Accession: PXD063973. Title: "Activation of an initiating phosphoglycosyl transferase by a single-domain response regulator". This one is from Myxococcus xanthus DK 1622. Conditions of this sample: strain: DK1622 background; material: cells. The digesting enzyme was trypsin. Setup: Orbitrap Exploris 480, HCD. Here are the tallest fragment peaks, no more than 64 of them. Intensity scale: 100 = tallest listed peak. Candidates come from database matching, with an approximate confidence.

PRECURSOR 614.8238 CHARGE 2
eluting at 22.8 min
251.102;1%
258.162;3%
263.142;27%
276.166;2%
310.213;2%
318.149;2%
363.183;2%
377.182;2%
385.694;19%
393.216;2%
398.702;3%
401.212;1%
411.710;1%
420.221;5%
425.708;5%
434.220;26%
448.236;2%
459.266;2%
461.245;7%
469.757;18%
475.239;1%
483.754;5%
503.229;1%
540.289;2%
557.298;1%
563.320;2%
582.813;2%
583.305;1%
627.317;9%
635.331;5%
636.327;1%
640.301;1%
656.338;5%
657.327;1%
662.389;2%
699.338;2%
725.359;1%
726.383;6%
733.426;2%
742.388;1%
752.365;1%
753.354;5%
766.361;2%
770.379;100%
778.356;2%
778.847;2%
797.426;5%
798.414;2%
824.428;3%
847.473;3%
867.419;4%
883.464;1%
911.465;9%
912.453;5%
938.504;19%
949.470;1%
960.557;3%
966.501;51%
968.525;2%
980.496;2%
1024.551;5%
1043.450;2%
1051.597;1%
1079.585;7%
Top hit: AAIRDENPVLM, probability 50% / AAIRDENPVIM, probability 50%
The sequence fits with Ile and with Leu.
Labelled peaks (first sequence):
y2 263.142
y4 459.266
b6 656.338
b7 770.379
b7++ 385.694
b8++ 434.220
b9 966.501
b9++ 483.754
b10 1079.585
b7-H2O 752.365
b7-NH3 753.354
b7-NH3++ 377.182
b8-NH3++ 425.708
b9-NH3 949.470
b9-NH3++ 475.239
a7 742.388
a9 938.504
a10 1051.597
int(PVL) 310.213